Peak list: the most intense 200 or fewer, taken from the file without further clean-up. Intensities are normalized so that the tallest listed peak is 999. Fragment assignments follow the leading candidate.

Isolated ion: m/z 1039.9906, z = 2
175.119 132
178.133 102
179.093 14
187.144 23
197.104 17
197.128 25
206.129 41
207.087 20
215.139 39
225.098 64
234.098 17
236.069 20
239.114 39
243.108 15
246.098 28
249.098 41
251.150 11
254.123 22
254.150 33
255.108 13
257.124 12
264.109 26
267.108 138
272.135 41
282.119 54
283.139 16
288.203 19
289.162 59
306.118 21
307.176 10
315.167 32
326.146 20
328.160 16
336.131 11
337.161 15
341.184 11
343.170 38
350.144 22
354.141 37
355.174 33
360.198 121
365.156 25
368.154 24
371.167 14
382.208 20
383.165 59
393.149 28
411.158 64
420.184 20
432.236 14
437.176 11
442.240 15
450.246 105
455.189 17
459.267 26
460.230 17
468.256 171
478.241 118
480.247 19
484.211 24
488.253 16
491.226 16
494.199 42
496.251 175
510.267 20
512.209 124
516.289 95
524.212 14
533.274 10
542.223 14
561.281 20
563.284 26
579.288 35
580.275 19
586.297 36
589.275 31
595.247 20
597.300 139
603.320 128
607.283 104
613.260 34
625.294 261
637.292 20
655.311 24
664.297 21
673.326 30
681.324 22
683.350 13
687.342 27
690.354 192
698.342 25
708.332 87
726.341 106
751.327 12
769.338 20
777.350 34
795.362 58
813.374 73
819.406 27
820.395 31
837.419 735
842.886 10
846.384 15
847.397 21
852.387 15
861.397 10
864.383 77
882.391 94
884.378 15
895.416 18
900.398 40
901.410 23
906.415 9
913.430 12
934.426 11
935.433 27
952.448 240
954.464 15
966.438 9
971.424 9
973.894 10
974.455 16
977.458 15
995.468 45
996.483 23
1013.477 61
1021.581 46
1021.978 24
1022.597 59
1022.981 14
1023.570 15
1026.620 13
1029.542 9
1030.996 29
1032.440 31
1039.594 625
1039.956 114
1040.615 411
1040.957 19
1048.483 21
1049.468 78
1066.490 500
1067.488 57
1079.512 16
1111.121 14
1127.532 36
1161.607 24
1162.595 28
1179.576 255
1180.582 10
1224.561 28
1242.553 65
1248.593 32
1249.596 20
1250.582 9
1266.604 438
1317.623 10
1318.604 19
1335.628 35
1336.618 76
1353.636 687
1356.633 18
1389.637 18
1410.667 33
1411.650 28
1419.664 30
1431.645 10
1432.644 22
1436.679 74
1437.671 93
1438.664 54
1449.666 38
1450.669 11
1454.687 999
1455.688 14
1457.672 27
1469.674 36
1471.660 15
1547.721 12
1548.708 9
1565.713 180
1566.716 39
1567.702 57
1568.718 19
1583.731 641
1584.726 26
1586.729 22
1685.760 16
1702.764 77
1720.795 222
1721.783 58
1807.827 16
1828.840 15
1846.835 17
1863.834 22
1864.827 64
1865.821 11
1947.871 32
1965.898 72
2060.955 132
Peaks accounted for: 175.119 (y1 +R), 289.162 (y2 +N), 360.198 (y3 +A), 459.267 (y4 +V), 516.289 (y5 +G), 603.320 (y6 +S), 690.354 (y7 +S), 837.419 (y8 +F), 952.448 (y9 +D), 1066.490 (y10 +N), 1179.576 (y11 +I), 1266.604 (y12 +S), 1353.636 (y13 +S), 1454.687 (y14 +T), 1583.731 (y15 +E), 1720.795 (y16 +H), 1807.827 (y17 +S), 1864.827 (y18 +G), 1965.898 (y19 +T), 215.139 (b2 +LT), 496.251 (b5 +GSH), 625.294 (b6 +E), 726.341 (b7 +T), 813.374 (b8 +S), 900.398 (b9 +S), 1127.532 (b11 +IN), 1242.553 (b12 +D), 1389.637 (b13 +F), 272.135 (y2-NH3), 343.170 (y3-NH3), 442.240 (y4-NH3), 586.297 (y6-NH3), 673.326 (y7-NH3), 819.406 (y8-H2O), 820.395 (y8-NH3), 1048.483 (y10-H2O), 1049.468 (y10-NH3), 1248.593 (y12-H2O), 1335.628 (y13-H2O), 1336.618 (y13-NH3), 1436.679 (y14-H2O), 1437.671 (y14-NH3), 1565.713 (y15-H2O), 852.387 (y16-NH3++), 895.416 (y17-H2O++), 1846.835 (y18-H2O), 1947.871 (y19-H2O), 197.128 (b2-H2O), 254.150 (b3-H2O), 341.184 (b4-H2O), 478.241 (b5-H2O), 607.283 (b6-H2O), 708.332 (b7-H2O), 795.362 (b8-H2O), 882.391 (b9-H2O), 1702.764 (b17-NH3), 187.144 (a2), 468.256 (a5), 597.300 (a6), 698.342 (a7), 197.104 (internal SH-CO), 207.087 (internal SH-H2O), 225.098 (internal SH), 239.114 (internal HE-CO), 249.098 (internal HE-H2O), 264.109 (internal GSH-H2O), 267.108 (internal HE), 282.119 (internal GSH), 315.167 (internal SIN), 336.131 (internal SHE-H2O), 350.144 (internal HET-H2O), 354.141 (internal SHE), 368.154 (internal HET), 383.165 (internal TGSH), 455.189 (internal SHET), 1067.488 (y10 iso1), 1180.582 (y11 iso1), 1249.596 (y12-H2O iso1), 1438.664 (y14-NH3 iso1), 1455.688 (y14 iso1), 1566.716 (y15-H2O iso1), 1584.726 (y15 iso1), 1865.821 (y18 iso1)
Candidate: LTGSHETSSINDFSSGVANR, 99%
Mods: none | Elemental formula: C85H135N27O34 | Share of listed intensity explained: 69% | Cleavages seen: 19 of 19 | From protein: Glutamine synthetase (G4V9E4) | Protein positions: 303-322 | Measured neutral mass: 2077.967 Da | Stretches of unproven order: none

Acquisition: Sample origin: Schistosoma mansoni. Recorded for this sample: material: male head; time: adult, 45 days after mouse infection; sex: male. Proteolysis was carried out with trypsin.